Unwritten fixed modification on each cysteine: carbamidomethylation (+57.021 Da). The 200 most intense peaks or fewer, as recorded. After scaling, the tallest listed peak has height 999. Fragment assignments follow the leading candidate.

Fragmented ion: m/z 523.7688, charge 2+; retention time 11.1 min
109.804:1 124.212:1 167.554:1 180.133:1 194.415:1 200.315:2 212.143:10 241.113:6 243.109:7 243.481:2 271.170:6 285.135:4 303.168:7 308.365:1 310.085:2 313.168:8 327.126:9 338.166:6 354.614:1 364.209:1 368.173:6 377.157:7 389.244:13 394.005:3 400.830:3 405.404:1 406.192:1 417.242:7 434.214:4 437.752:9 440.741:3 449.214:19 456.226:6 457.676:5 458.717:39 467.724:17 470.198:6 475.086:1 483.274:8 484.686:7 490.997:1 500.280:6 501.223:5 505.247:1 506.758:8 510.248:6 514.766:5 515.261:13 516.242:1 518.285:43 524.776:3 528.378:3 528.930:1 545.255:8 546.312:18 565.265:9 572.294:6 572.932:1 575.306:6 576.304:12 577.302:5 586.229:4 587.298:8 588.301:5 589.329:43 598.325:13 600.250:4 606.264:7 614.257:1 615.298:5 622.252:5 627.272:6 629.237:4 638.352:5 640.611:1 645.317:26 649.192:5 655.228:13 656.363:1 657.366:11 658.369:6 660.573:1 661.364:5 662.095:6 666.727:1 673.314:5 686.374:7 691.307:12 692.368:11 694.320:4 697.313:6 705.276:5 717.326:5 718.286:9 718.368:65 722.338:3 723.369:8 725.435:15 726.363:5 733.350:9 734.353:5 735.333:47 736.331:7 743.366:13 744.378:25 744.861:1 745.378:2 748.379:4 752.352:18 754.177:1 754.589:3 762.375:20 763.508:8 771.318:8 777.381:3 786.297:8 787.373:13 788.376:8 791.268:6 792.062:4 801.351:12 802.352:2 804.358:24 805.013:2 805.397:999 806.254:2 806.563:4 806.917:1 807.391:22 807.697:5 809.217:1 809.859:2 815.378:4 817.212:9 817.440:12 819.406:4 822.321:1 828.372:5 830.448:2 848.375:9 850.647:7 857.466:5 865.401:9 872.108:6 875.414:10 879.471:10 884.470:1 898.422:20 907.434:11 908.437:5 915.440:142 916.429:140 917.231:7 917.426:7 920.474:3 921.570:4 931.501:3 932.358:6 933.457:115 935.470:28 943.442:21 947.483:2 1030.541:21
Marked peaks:
mz,ion
389.24,y_3
518.29,y_4
589.33,y_5
718.37,y_6
805.40,y_7
933.46,y_8
271.17,y_2-NH3
500.28,y_4-H2O
572.29,y_5-NH3
787.37,y_7-H2O
915.44,y_8-H2O
916.43,y_8-NH3
458.72,y_8-NH3^2
514.77,parent-H2O^2
515.26,parent-NH3^2
788.38,y_7-H2O 13C
917.43,y_8-NH3 13C
Top hit: IQSEAETLR
Confidence: high, 99%
Alternatives: none in contention
Modified residues: none
Elemental formula: C43H75N13O17
Calculated monoisotopic mass: 1045.5404 Da
Precursor error: -16.6 ppm
Intensity explained: 63%
Backbone bonds with an ion: 6 of 8
Source protein: Uncharacterized protein (PDIGIT_LOCUS12664, A0A9W4UPK0)
Location: 735-743
Protein's organism: Periconia digitata
Stretches of unproven order: T7-R9

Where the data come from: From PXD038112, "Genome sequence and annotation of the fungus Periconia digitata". The sample material stems from Periconia digitata. Proteomic data were generated to support genome annotation of the fungus Periconia digitata, grown in several liquid media. Mycelium proteins were extracted sequentially with different buffers and analysed by LC-MS/MS. Recorded for this sample: strain: Y3 (CNCM I-4278); material: mycelium. Digest: trypsin. The instrument in this experiment was timsTOF Pro.